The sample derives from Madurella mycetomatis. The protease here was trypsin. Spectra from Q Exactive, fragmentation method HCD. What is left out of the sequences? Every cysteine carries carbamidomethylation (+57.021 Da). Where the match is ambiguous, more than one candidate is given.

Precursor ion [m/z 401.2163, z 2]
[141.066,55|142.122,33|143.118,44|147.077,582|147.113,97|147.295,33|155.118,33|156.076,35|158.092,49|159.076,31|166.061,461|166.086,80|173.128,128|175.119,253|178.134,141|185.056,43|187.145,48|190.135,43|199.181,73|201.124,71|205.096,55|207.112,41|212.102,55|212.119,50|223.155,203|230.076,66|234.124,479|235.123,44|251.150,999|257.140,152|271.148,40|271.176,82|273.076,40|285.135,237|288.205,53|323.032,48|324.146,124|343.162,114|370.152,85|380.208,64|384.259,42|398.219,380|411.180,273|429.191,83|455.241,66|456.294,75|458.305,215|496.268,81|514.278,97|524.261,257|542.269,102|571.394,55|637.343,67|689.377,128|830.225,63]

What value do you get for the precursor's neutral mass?
A neutral mass of 800.418 Da follows from (m/z − 1.00728) × 2.

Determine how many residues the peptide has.
A total of 7 residues.

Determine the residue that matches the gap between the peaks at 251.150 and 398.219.
The gap amounts to 147.069; the matching residue is phenylalanine (F) at residue mass 147.068.

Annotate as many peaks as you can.
ion	m/z
y1	147.08
b2	251.15
b3	398.22
b4	455.24
b5	542.27
b3-H2O	380.21
b5-H2O	524.26
b6-H2O	637.34
a2	223.16
a5	514.28
int. HFGS	429.19

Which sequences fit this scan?
IHFGSIQ (good, 95%)

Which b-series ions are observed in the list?
b2, b3, b4 and b5.